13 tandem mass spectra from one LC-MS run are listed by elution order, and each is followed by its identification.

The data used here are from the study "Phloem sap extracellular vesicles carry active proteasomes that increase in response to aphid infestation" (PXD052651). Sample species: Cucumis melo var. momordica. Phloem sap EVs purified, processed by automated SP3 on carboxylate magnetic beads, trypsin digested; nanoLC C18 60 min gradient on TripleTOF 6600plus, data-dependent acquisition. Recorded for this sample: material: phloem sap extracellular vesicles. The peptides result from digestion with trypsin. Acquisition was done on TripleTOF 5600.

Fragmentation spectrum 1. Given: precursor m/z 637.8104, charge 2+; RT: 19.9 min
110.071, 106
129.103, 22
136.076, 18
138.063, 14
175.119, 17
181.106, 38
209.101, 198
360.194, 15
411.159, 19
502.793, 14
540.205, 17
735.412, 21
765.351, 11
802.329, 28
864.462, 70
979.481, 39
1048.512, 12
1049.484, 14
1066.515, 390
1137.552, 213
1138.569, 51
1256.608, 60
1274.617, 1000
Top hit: HASDEVYLGQR
Assignment confidence: firm, 99%
Identified fragments: 110.071 immonium H; 136.076 immonium Y; 175.119 y1; 181.106 a2; 209.101 b2; 360.194 y3; 411.159 b4; 540.205 b5; 735.412 y6; 802.329 b7; 864.462 y7; 979.481 y8; 1048.512 y9-H2O; 1049.484 y9-NH3; 1066.515 y9; 1137.552 y10

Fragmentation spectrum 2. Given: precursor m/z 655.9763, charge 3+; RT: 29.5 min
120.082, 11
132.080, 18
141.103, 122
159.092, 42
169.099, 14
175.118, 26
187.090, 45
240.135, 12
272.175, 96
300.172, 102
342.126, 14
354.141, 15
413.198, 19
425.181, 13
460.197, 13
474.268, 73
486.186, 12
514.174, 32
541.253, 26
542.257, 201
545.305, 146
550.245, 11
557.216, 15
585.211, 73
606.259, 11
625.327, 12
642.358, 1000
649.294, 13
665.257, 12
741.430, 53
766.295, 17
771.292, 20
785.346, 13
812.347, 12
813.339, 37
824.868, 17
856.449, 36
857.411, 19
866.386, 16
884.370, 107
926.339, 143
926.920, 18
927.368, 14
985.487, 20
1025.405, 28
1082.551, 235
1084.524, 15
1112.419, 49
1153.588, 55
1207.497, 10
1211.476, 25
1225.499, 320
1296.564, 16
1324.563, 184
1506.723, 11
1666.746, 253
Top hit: LWC[+57.0215]TDHAPEDVPAALDR
Assignment confidence: firm, 99%
Identified fragments: 141.103 int AP-CO; 159.092 immonium W; 169.099 int AP; 175.118 y1; 240.135 int PAA; 272.175 a2; 300.172 b2; 354.141 int TDH; 425.181 int TDHA; 460.197 b3; 474.268 y4; 514.174 int C[+57.0215]TDH; 545.305 y5; 625.327 y6-NH3; 642.358 y6; 741.430 y7; 785.346 a6; 813.339 b6; 824.868 y15-H2O++; 856.449 y8; 884.370 b7; 926.920 y16++; 985.487 y9; 1082.551 y10; 1153.588 y11; 1207.497 b10-H2O; 1225.499 b10; 1296.564 a11; 1324.563 b11; 1506.723 y14; 1666.746 y15

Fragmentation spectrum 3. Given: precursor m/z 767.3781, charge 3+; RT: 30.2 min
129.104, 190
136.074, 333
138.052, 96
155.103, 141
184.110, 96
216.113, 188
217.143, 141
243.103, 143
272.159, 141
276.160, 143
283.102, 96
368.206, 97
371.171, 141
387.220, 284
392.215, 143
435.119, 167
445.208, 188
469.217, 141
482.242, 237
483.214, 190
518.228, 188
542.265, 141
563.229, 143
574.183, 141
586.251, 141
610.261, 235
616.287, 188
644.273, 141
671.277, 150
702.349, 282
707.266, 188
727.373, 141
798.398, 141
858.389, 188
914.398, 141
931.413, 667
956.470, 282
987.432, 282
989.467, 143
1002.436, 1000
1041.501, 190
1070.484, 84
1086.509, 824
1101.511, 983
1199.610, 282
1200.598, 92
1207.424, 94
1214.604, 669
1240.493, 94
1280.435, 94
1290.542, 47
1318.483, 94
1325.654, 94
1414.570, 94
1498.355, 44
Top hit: LMQNEKNEVIVADNYFTGSK
Assignment confidence: good, 90%
Identified fragments: 129.104 y1-H2O; 136.074 immonium Y; 392.215 y4; 469.217 b4-H2O; 542.265 y10-H2O++; 616.287 b5; 702.349 y6; 914.398 y8-NH3; 931.413 y8; 1002.436 y9; 1086.509 b9; 1101.511 y10; 1199.610 b10; 1214.604 y11

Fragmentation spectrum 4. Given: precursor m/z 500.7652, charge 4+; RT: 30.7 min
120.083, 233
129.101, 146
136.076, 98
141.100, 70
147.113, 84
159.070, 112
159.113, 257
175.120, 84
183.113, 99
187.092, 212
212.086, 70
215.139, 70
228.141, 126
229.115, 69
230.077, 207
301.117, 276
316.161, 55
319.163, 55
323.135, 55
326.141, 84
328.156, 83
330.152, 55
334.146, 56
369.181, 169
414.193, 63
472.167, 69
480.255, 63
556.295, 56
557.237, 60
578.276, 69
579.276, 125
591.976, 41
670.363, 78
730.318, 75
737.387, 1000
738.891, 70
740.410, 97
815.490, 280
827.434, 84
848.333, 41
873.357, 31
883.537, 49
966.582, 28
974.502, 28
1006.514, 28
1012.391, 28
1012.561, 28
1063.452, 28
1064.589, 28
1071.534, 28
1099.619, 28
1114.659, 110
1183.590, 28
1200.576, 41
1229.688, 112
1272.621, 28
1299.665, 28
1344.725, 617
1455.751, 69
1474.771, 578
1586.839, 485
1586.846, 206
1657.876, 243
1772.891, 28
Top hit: LNDAIEDDSKRLENLVR
Assignment confidence: firm, 99%
Identified fragments: 175.120 y1; 326.141 b3-NH3; 414.193 b4; 737.387 y12++; 1114.659 y9; 1229.688 y10; 1344.725 y11; 1455.751 y12-H2O; 1586.846 y13; 1657.876 y14; 1772.891 y15

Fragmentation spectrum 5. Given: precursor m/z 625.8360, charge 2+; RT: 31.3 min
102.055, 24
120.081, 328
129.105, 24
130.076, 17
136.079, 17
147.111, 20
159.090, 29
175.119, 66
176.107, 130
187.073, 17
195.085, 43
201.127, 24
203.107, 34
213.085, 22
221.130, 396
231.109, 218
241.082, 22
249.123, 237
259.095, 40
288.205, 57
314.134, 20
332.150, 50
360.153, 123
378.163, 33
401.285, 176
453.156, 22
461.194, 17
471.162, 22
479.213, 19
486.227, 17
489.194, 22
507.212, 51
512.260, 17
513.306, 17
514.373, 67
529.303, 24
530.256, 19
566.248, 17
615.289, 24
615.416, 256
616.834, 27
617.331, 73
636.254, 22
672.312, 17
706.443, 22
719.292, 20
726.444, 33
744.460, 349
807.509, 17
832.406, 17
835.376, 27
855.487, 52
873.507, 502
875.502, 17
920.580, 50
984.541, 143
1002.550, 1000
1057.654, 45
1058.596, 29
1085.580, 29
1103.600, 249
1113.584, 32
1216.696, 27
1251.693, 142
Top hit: FTEEETILIR
Assignment confidence: firm, 99%
Identified fragments: 102.055 immonium E; 120.081 immonium F; 175.119 y1; 221.130 a2; 231.109 b2-H2O; 241.082 int EE-H2O; 249.123 b2; 259.095 int EE; 288.205 y2; 360.153 b3-H2O; 378.163 b3; 401.285 y3; 479.213 a4; 489.194 b4-H2O; 507.212 b4; 514.373 y4; 615.416 y5; 616.834 p-H2O++; 617.331 p-NH3++; 636.254 b5; 719.292 b6-H2O; 726.444 y6-H2O; 744.460 y6; 855.487 y7-H2O; 873.507 y7; 984.541 y8-H2O; 1002.550 y8; 1085.580 y9-H2O; 1103.600 y9

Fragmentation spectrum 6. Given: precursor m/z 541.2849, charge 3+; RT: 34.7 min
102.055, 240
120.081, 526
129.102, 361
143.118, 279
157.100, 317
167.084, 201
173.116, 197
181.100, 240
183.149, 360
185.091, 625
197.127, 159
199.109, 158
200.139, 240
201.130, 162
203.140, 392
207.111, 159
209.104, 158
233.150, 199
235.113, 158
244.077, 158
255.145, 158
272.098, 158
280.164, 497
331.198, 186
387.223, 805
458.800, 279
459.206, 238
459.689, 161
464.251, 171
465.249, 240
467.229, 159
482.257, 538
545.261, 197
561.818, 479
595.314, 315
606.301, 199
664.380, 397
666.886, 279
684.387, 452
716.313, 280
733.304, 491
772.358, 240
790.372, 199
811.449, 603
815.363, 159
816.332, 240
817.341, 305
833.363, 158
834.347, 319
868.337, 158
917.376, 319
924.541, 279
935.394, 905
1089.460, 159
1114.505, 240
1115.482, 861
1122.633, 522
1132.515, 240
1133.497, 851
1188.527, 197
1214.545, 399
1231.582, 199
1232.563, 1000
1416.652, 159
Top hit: EC[+57.0215]PLPTLFTYRPK
Assignment confidence: good, 90%
Identified fragments: 102.055 a1; 120.081 immonium F; 129.102 y1-H2O; 561.818 y9++; 664.380 y5; 666.886 y11++; 811.449 y6; 924.541 y7; 1122.633 y9

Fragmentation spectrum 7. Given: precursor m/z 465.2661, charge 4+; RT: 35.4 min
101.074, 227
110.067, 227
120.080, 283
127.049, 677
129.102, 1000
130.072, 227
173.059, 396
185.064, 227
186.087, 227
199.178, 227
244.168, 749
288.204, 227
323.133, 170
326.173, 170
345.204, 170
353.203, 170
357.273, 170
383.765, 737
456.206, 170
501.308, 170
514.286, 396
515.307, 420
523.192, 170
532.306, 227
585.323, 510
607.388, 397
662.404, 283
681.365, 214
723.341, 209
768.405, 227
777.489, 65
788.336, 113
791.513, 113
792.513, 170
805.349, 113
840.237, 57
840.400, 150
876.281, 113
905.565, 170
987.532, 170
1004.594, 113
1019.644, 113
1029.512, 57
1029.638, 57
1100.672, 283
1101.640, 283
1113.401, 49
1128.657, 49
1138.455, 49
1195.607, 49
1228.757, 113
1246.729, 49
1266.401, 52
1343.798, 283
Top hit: GDDVKPEVINALHLIPK
Assignment confidence: firm, 99%
Identified fragments: 129.102 y1-H2O; 173.059 b2; 244.168 y2; 501.308 y9-NH3++; 607.388 y5; 723.341 b7-H2O; 777.489 y14-NH3++; 791.513 y7; 840.400 b8; 905.565 y8; 1100.672 y10-NH3; 1228.757 y11-H2O; 1246.729 y11; 1343.798 y12

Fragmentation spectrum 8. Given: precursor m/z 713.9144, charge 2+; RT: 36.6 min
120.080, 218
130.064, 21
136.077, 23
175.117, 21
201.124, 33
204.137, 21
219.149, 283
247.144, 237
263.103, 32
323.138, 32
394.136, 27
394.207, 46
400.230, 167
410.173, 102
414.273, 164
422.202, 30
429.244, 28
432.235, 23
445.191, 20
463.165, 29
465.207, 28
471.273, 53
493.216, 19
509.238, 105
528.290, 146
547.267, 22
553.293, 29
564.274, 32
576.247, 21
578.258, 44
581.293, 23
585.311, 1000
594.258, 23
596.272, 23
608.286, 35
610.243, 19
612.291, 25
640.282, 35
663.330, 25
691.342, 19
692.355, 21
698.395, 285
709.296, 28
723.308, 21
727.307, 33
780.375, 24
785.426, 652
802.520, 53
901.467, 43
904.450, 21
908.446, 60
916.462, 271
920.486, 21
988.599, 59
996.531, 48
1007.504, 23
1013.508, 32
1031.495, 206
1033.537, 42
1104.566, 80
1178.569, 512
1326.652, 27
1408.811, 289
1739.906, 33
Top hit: QPNVWFKIPLGK
Assignment confidence: good, 90%
Identified fragments: 120.080 immonium F; 204.137 y2; 323.138 b3-NH3; 414.273 y4; 422.202 b4-NH3; 608.286 b5-NH3; 802.520 y7; 988.599 y8; 996.531 b8-NH3

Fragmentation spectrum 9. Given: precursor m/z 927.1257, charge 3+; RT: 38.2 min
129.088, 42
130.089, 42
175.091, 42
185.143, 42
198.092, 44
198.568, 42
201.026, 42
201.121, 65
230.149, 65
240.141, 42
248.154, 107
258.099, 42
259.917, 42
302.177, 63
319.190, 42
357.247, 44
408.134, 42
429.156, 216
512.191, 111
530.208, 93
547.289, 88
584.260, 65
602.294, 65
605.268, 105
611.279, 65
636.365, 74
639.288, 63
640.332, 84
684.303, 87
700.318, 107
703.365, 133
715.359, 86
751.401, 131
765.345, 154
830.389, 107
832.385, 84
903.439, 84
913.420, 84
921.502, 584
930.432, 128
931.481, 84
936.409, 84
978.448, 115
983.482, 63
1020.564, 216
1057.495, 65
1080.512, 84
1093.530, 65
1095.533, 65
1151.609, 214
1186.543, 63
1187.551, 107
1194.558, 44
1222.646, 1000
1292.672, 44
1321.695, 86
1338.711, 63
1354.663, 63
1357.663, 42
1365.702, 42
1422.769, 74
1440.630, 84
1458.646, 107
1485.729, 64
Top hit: KQETVEDVPC[+57.0215]GNTVAMVGLDQFITK
Assignment confidence: good, 90%
Identified fragments: 130.089 y1-NH3; 201.121 int TV; 230.149 y2-H2O; 429.156 int PC[+57.0215]GN; 636.365 y5; 703.365 y13-NH3++; 715.359 b6; 751.401 y6; 830.389 b7; 921.502 y8; 1020.564 y9; 1151.609 y10; 1186.543 b10; 1222.646 y11; 1321.695 y12; 1422.769 y13; 1440.630 b13-H2O; 1458.646 b13

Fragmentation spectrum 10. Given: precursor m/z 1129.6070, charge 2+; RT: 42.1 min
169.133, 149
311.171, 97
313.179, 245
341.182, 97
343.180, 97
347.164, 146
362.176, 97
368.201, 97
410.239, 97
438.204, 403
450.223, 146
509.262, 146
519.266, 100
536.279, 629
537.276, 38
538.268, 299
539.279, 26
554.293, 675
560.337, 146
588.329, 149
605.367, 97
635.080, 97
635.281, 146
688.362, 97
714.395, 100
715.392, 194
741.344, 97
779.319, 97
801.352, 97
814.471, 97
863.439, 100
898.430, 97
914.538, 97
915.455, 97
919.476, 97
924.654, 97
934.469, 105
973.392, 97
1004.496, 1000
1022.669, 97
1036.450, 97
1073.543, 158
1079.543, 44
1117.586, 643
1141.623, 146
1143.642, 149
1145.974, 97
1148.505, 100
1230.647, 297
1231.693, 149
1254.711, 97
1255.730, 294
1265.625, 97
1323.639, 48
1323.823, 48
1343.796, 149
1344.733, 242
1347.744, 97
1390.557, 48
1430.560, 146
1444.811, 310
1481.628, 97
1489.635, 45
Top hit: SGPVNVPYTLLLPSSTEGLTGR
Assignment confidence: good, 90%
Identified fragments: 311.171 int PVN; 341.182 b4; 410.239 int PVNV; 438.204 b5-NH3; 536.279 b6-H2O; 554.293 b6; 714.395 y14-NH3++; 898.430 b9-NH3; 915.455 b9; 1004.496 y10; 1117.586 y11; 1141.623 b11; 1254.711 b12; 1444.811 y14

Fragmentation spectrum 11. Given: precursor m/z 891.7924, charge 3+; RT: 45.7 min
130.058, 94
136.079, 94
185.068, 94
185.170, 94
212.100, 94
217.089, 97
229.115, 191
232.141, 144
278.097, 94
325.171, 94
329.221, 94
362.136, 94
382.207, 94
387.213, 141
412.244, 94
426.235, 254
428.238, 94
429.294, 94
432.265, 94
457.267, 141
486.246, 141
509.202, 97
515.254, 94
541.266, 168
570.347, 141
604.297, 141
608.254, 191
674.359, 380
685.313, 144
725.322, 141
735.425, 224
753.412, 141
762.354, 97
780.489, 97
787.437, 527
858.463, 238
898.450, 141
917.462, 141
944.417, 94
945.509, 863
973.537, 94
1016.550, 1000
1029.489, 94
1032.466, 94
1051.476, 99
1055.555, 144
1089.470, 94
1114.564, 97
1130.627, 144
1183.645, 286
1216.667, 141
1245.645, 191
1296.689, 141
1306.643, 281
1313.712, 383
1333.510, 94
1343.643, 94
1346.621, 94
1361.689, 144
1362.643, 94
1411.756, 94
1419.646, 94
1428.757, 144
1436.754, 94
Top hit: GGPLTVVEYSELDPSLASAINQVTGR
Assignment confidence: firm, 99%
Identified fragments: 212.100 b3; 232.141 y2; 426.235 b5; 432.265 y4; 674.359 y6; 753.412 b8; 787.437 y7; 858.463 y8; 898.450 b9-H2O; 945.509 y9; 1016.550 y10; 1216.667 y12; 1245.645 b12; 1296.689 y13-NH3; 1313.712 y13; 1428.757 y14

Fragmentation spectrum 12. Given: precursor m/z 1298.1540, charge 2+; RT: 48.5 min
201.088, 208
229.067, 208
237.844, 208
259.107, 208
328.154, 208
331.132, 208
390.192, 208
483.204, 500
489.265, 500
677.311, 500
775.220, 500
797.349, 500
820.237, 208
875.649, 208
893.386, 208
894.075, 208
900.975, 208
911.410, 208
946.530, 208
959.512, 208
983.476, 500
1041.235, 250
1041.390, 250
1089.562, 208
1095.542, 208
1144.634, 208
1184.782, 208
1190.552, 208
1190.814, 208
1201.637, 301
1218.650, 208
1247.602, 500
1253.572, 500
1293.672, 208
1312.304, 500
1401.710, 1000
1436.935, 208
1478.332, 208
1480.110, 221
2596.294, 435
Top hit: [-17.0265]-QLEEAEIDALVAEIEAEKAAAEAAK
Assignment confidence: good, 90%
Identified fragments: 483.204 b4; 489.265 y5; 893.386 b8-H2O; 911.410 b8; 959.512 y10; 1089.562 b21++; 1095.542 b10; 1201.637 y12; 1247.602 b12-H2O; 1401.710 y14

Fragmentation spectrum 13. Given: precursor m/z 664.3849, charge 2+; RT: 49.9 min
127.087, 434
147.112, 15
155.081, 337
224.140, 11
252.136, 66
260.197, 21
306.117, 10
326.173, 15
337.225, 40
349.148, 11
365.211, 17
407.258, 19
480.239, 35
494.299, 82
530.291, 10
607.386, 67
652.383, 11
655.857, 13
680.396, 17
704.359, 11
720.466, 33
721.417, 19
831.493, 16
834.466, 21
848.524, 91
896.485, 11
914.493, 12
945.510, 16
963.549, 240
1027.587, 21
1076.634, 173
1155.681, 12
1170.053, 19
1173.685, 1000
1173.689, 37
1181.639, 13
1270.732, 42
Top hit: GPPLDQLLSFLK
Assignment confidence: firm, 99%
Identified fragments: 127.087 a2; 147.112 y1; 155.081 b2; 224.140 a3; 252.136 b3; 260.197 y2; 326.173 int PLD; 337.225 a4; 365.211 b4; 407.258 y3; 480.239 b5; 494.299 y4; 607.386 y5; 680.396 int PLDQLL; 704.359 b7-NH3; 720.466 y6; 831.493 y7-NH3; 834.466 b8; 848.524 y7; 963.549 y8; 1076.634 y9; 1155.681 y10-H2O; 1173.689 y10; 1181.639 b11; 1270.732 y11